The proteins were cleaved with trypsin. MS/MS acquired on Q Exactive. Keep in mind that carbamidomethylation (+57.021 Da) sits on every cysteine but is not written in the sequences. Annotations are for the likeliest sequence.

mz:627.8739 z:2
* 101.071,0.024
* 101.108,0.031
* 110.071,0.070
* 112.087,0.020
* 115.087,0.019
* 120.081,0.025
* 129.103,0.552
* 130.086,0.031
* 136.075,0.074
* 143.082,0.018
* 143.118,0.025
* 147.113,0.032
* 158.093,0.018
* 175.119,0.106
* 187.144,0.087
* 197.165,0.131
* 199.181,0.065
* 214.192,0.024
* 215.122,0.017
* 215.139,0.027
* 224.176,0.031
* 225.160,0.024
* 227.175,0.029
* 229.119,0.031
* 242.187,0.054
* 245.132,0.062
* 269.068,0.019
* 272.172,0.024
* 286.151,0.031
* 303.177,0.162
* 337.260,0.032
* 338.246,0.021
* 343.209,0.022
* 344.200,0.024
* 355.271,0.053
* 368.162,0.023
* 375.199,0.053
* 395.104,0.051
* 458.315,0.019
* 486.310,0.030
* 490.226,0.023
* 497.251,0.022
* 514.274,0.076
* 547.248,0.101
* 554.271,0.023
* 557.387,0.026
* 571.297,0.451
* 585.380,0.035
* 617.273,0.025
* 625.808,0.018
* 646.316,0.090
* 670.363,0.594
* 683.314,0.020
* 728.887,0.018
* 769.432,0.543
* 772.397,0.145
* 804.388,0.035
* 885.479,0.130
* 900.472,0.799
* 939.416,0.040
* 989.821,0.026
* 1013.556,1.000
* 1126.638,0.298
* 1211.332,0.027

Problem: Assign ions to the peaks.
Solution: 175.119 y1+ +R | 343.209 y3+ +PA | 514.274 y6+ +GGG | 571.297 y7+ +G | 286.151 y7++ | 670.363 y8+ +V | 769.432 y9+ +V | 900.472 y10+ +M | 1013.556 y11+ +I | 1126.638 y12+ +I | 242.187 b2+ +KI | 355.271 b3+ +I | 486.310 b4+ +M | 585.380 b5+ +V | 158.093 y1-NH3+ | 497.251 y6-NH3+ | 554.271 y7-NH3+ | 224.176 b2-H2O+ | 225.160 b2-NH3+ | 337.260 b3-H2O+ | 338.246 b3-NH3+ | 101.108 a1+ | 214.192 a2+ | 458.315 a4+ | 557.387 a5+ | 199.181 int II-CO | 227.175 int II | 245.132 int IM | 344.200 int IMV | 112.087 immonium R-NH3

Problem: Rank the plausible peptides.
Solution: KIIMVVGGGGPAR, secure, 99%

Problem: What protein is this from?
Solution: Uridylate kinase (FUT82_03945, A0A0B7GRS4, Treponema phagedenis), residues 40 to 52.

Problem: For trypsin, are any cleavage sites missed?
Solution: 1, namely after K1.

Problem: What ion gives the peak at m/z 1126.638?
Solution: The annotation at m/z 1126.638 is y12+, which stands for the last 12 residues (IIMVVGGGGPAR), charge 1+.

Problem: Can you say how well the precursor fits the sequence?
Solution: The theoretical value, m/z 627.8712, yields a relative error of +4.3 ppm.